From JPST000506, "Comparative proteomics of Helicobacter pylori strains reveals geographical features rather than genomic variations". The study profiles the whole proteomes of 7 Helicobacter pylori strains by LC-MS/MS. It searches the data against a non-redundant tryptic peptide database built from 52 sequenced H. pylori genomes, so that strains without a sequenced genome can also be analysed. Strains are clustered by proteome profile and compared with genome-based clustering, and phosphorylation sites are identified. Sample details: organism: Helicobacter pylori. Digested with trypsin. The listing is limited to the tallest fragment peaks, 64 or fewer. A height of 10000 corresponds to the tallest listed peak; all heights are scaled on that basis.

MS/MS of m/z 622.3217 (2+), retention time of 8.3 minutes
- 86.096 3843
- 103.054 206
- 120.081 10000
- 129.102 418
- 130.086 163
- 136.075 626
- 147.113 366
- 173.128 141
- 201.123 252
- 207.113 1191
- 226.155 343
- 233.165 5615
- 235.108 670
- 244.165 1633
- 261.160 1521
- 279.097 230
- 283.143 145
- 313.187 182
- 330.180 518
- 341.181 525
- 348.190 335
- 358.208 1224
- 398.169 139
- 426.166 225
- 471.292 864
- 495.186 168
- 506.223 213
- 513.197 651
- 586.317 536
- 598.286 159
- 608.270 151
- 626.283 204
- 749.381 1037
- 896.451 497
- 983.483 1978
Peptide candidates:
  FLSFYDINPK: 99%
Modifications: none | Organism: Helicobacter pylori | Measured neutral mass: 1242.629 Da | Order not fixed by the main ion series: F1-L2
Fragment ions:
86.096 L/I immonium
120.081 F immonium
129.102 y1-H2O
130.086 y1-NH3
136.075 Y immonium
147.113 y1
173.128 internal LS-CO
201.123 internal LS
207.113 internal SF-CO
226.155 y2-H2O
233.165 a2
235.108 internal SF
244.165 y2
261.160 b2
279.097 internal YD
330.180 b3-H2O
341.181 y3-NH3
348.190 b3
358.208 y3
398.169 internal SFY
426.166 internal FYD
471.292 y4
506.223 internal YDIN
513.197 internal SFYD
586.317 y5
749.381 y6
896.451 y7
983.483 y8